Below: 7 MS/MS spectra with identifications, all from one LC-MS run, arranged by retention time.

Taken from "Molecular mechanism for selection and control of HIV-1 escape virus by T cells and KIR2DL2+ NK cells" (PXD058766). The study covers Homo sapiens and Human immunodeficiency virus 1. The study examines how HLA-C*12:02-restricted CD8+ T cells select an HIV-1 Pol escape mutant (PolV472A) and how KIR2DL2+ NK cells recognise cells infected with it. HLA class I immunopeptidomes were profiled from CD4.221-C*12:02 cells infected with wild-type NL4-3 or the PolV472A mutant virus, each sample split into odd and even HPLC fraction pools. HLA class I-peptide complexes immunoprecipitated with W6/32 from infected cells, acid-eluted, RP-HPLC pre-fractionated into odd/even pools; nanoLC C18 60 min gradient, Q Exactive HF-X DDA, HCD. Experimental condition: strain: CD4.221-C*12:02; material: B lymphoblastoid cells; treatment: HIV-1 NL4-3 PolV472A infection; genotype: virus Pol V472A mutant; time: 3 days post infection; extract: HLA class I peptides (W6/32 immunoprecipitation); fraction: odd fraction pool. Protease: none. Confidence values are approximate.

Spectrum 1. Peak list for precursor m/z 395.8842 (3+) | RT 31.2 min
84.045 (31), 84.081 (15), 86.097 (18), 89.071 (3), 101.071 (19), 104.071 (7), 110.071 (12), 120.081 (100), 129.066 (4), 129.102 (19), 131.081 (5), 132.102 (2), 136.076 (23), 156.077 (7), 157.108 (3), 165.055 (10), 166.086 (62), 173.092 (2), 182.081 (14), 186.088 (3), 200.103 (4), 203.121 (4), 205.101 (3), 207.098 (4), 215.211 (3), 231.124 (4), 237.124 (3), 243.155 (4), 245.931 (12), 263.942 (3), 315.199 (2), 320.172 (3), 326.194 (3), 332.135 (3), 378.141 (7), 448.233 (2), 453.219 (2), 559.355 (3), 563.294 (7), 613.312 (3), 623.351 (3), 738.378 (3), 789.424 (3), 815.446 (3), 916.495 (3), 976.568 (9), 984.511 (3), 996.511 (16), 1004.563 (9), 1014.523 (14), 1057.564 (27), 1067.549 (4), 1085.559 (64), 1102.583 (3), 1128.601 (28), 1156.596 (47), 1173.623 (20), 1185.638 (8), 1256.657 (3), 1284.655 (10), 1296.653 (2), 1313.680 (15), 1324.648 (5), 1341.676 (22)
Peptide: RYKDLRTAY (probable)
Ion assignments:
- 182.081: y1+
- 623.351: y5+
- 738.378: y6+
- 320.172: b2+
- 563.294: b4+
- 1004.563: b8+
- 815.446: b6-NH3+
- 916.495: b7-NH3+
- 976.568: a8+
- 1185.638: p+
- 84.081: Imm-K-NH3
- 86.097: Imm-L/I
- 136.076: Imm-Y

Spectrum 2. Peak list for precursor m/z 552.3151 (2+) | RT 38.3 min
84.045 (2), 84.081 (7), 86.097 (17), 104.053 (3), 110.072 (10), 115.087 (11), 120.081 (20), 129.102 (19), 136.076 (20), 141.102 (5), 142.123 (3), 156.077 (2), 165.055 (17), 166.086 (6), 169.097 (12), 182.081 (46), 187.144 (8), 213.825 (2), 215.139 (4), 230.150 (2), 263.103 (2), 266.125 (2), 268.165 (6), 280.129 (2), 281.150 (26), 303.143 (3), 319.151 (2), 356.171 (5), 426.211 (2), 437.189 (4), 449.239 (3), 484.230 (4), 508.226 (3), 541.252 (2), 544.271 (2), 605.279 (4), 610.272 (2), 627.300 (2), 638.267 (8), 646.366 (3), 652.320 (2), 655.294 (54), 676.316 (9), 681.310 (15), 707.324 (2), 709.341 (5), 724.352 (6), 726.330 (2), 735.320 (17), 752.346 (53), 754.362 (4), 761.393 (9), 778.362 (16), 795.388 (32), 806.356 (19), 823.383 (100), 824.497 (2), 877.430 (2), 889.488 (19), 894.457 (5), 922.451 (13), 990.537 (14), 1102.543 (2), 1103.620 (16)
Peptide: ITKDRPINF (probable)
Ion assignments:
- 166.086: y1+
- 280.129: y2+
- 646.366: y5+
- 761.393: y6+
- 889.488: y7+
- 990.537: y8+
- 215.139: b2+
- 824.497: b7+
- 263.103: y2-NH3+
- 187.144: a2+
- 1103.620: p+
- 84.081: Imm-K-NH3
- 86.097: Imm-L/I
- 120.081: Imm-F
Probably co-isolated: FAHQGNPAVY (2+), giving y1+ 182.081, y2+ 281.150, b3+ 356.171, y4+ 449.239, b4+ 484.230, b5+ 541.252, b6+ 655.294, b7+ 752.346, b8+ 823.383, b9+ 922.451

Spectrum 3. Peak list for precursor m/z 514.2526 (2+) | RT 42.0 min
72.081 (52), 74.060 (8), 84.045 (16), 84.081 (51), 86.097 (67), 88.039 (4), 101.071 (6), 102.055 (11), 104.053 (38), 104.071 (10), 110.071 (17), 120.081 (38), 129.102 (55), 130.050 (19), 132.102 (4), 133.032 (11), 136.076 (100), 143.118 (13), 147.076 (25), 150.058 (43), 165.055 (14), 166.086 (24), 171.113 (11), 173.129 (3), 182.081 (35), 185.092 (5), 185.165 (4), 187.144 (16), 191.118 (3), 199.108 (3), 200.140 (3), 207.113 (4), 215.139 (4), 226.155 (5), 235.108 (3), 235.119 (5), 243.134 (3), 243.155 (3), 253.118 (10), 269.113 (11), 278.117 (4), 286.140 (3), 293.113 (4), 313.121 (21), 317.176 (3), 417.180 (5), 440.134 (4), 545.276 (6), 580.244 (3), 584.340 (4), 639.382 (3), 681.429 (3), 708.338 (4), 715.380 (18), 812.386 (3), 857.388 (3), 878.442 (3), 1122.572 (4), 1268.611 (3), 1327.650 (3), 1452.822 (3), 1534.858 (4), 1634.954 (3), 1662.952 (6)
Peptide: VAKPTSMYM (probable)
Ion assignments:
- 150.058: y1+
- 313.121: y2+
- 857.388: y7+
- 171.113: b2+
- 584.340: b6+
- 715.380: b7+
- 878.442: b8+
- 143.118: a2+
- 286.140: int. PTS
- 417.180: int. PTSM
- 580.244: int. PTSMY
- 72.081: Imm-V
- 74.060: Imm-T
- 84.081: Imm-K-NH3
- 104.053: Imm-M
- 136.076: Imm-Y

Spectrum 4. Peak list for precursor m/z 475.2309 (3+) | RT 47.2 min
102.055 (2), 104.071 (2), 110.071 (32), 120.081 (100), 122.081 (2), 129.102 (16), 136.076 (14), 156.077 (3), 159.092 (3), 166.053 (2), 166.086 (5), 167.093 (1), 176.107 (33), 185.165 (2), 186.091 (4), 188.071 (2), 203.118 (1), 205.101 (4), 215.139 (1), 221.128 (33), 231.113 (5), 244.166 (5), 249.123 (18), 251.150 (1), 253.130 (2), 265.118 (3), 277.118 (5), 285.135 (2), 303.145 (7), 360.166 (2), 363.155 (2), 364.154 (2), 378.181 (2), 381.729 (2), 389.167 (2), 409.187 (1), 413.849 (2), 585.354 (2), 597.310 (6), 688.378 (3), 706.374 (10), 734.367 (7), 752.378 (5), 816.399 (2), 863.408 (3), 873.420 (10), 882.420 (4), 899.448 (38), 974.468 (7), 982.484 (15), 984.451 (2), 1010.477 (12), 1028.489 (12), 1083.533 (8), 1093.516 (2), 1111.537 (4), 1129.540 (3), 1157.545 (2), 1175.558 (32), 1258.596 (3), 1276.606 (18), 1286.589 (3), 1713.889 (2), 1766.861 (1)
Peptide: FTFEPRGQTGHF (confident)
Ion assignments:
- 166.086: y1+
- 303.145: y2+
- 360.166: y3+
- 231.113: y4++
- 899.448: y8+
- 1028.489: y9+
- 1175.558: y10+
- 1276.606: y11+
- 249.123: b2+
- 1258.596: b11+
- 285.135: y2-H2O+
- 882.420: y8-NH3+
- 1010.477: y9-H2O+
- 1157.545: y10-H2O+
- 378.181: b3-H2O+
- 221.128: a2+
- 277.118: int. FE
- 597.310: int. PRGQTG
- 102.055: Imm-E
- 110.071: Imm-H
- 120.081: Imm-F

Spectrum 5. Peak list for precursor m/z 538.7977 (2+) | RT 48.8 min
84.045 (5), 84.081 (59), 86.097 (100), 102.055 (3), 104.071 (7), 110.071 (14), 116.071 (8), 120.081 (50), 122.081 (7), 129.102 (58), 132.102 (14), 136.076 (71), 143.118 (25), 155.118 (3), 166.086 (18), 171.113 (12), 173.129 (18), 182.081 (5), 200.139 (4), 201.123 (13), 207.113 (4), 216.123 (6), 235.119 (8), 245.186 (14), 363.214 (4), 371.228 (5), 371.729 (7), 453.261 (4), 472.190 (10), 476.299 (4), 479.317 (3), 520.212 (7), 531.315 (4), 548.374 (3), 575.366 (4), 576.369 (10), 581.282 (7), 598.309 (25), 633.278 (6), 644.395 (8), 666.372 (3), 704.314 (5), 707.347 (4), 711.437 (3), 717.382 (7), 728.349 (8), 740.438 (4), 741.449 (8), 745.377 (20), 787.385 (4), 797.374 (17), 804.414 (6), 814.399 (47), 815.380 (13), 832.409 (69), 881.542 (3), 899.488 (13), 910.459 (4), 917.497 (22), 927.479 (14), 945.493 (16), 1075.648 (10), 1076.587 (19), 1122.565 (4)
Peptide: KAFNHFSIL (confident)
Ion assignments:
- 132.102: y1+
- 245.186: y2+
- 200.139: b2+
- 598.309: b5+
- 745.377: b6+
- 832.409: b7+
- 945.493: b8+
- 581.282: b5-NH3+
- 728.349: b6-NH3+
- 814.399: b7-H2O+
- 815.380: b7-NH3+
- 927.479: b8-H2O+
- 717.382: a6+
- 804.414: a7+
- 917.497: a8+
- 1076.587: p+
- 173.129: int. SI-CO
- 201.123: int. SI
- 84.081: Imm-K-NH3
- 86.097: Imm-L/I
- 110.071: Imm-H
- 120.081: Imm-F

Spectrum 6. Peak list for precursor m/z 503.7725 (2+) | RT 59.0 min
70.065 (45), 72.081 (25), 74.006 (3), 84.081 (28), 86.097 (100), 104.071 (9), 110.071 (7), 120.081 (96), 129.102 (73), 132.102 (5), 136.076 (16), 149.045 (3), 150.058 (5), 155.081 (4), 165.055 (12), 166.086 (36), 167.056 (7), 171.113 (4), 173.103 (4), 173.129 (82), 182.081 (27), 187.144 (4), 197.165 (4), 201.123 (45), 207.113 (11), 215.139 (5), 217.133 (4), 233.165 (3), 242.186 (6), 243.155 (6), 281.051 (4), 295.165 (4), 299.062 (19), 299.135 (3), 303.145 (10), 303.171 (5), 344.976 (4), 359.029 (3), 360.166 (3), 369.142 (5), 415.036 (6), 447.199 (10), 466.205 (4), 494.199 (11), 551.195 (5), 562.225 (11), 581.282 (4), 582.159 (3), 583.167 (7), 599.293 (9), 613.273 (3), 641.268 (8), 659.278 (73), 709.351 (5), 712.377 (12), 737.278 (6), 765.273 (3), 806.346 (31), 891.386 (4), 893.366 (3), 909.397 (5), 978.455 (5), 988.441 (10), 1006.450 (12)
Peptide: AAHFTALLY (probable)
Ion assignments:
- 182.081: y1+
- 295.165: y2+
- 599.293: b6+
- 712.377: b7+
- 581.282: b6-H2O+
- 86.097: Imm-L/I
- 110.071: Imm-H
- 120.081: Imm-F
- 136.076: Imm-Y

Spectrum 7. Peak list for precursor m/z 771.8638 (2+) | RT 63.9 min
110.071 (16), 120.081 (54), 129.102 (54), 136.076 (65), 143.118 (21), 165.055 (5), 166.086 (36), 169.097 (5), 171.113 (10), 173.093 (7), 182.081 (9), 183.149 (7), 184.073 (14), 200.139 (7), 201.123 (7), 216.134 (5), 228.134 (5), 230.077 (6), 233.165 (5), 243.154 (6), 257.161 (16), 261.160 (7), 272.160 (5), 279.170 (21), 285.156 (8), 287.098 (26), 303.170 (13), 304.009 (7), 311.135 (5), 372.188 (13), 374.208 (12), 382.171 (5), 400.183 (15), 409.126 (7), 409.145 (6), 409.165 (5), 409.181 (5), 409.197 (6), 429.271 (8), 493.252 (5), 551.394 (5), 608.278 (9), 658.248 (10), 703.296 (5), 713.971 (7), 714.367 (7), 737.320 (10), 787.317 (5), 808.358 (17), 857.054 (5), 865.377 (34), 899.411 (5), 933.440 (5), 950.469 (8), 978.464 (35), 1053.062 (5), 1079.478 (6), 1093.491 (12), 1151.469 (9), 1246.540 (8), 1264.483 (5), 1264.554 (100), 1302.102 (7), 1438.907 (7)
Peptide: NAHGLDEAGIDGGGIF (confident)
Ion assignments:
- 166.086: y1+
- 279.170: y2+
- 493.252: b5+
- 608.278: b6+
- 737.320: b7+
- 808.358: b8+
- 865.377: b9+
- 978.464: b10+
- 1093.491: b11+
- 1264.554: b14+
- 261.160: y2-H2O+
- 1246.540: b14-H2O+
- 950.469: a10+
- 143.118: int. GL-CO
- 171.113: int. GL
- 228.134: int. GGI
- 230.077: int. DGG
- 285.156: int. GGGI
- 287.098: int. DGGG
- 110.071: Imm-H
- 120.081: Imm-F